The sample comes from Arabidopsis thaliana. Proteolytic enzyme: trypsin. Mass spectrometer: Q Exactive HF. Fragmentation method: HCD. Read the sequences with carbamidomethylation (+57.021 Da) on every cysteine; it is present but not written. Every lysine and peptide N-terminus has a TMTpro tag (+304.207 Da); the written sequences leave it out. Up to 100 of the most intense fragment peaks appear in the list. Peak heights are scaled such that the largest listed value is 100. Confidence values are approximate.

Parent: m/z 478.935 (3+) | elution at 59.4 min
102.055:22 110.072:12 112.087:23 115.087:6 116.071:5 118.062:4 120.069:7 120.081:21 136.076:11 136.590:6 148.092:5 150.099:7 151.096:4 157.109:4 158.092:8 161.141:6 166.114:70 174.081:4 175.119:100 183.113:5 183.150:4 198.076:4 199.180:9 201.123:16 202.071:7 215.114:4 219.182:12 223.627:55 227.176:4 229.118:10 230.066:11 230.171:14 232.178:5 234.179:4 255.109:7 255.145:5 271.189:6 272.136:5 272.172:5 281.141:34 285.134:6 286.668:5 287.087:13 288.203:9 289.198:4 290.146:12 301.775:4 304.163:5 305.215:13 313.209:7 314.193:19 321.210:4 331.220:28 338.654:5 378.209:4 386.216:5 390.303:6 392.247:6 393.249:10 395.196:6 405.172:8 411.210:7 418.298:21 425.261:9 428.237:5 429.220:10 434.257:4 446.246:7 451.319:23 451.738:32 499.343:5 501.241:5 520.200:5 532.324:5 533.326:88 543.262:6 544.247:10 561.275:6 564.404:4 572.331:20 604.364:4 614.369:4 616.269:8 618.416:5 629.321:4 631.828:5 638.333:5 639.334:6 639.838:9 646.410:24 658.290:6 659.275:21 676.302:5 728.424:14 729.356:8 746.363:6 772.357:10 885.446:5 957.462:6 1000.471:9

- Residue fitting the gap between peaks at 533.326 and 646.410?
  Subtraction gives 113.084, which matches the residue mass of leucine or isoleucine (L/I) (113.084).

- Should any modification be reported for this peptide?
  No modification to report.

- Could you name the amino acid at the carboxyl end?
  Arginine, symbol R.

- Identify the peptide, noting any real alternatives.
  {"LDLLDDDRR": "99%"}

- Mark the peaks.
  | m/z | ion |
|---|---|
| 112.087 | imm. R-17 |
| 157.109 | y(1)-18 |
| 158.092 | y(1)-17 |
| 166.114 | y(2)^2 |
| 175.119 | y(1) |
| 199.180 | int LL-28 |
| 201.123 | int DL-28 |
| 215.114 | y(3)-17^2 |
| 223.627 | y(3)^2 |
| 227.176 | int LL |
| 229.118 | int DL |
| 272.136 | y(4)-18^2 |
| 281.141 | y(4)^2 |
| 305.215 | cleaved tag |
| 313.209 | y(2)-18 |
| 314.193 | y(2)-17 |
| 331.220 | y(2) |
| 338.654 | y(5)^2 |
| 390.303 | a(1) |
| 395.196 | y(6)^2 |
| 418.298 | b(1) |
| 428.237 | y(3)-18 |
| 429.220 | y(3)-17 |
| 446.246 | y(3) |
| 451.738 | y(7)^2 |
| 533.326 | b(2) |
| 543.262 | y(4)-18 |
| 544.247 | y(4)-17 |
| 561.275 | y(4) |
| 618.416 | a(3) |
| 646.410 | b(3) |
| 658.290 | y(5)-18 |
| 659.275 | y(5)-17 |
| 676.302 | y(5) |
| 772.357 | y(6)-17 |
| 885.446 | y(7)-17 |
| 1000.471 | y(8)-17 |

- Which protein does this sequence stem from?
  Abscisic acid receptor PYL1 (PYL1, Q8VZS8), residues 123 to 131; it is shared, with other genes numbering 4.

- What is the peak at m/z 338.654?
  At m/z 338.654 the ion is y(5)^2, which denotes the last 5 residues (DDDRR), charge 2+.